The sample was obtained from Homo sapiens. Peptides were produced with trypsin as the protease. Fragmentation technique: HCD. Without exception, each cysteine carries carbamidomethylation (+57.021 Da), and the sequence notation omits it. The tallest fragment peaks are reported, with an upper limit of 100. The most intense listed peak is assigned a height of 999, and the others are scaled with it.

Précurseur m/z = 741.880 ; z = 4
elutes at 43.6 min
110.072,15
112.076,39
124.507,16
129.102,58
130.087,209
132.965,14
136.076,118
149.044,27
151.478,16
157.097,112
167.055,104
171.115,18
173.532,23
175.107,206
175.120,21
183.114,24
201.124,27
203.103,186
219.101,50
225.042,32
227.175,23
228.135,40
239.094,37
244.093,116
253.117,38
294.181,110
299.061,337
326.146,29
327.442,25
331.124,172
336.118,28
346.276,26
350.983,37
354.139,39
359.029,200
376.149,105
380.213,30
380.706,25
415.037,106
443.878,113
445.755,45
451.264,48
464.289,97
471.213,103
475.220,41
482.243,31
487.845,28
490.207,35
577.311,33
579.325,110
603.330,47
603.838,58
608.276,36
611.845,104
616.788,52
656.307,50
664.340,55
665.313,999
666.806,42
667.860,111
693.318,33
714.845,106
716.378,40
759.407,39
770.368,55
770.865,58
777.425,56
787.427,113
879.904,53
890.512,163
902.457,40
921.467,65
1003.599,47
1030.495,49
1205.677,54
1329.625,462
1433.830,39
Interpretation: TTPLQTHSIIISDQVPSDQDAHQYLR at M+1, 90%
Molecular formula: C128H203N37O44
Calculated monoisotopic mass: 2962.4785 Da
Intensity explained: 54%
Cleavages seen: 12 of 25
Order taken from the database: P3-I11, S12-Q14, S17-D18, Y24-L25
Peak assignments: 110.07 -> H immonium; 136.08 -> Y immonium; 175.11 -> a2; 175.12 -> y1; 183.11 -> int. SI-H2O; 201.12 -> int. SI; 203.10 -> b2; 227.18 -> int. II; 228.14 -> int. QV; 244.09 -> int. DQ; 326.15 -> int. THS; 331.12 -> int. SDQ; 443.88 -> y11^3; 451.26 -> y3; 577.31 -> int. PLQTH; 579.33 -> y4; 608.28 -> y10-NH3^2; 616.79 -> y10^2; 656.31 -> y11-H2O^2; 664.34 -> int. PLQTHS; 665.31 -> y11^2; 714.85 -> y12^2; 716.38 -> y5; 759.41 -> b14-H2O^2; 770.37 -> y13-NH3^2; 770.87 -> y13-NH3^2 iso1; 787.43 -> y6; 879.90 -> y15^2; 902.46 -> y7; 1030.50 -> y8; 1205.68 -> b11; 1329.63 -> y11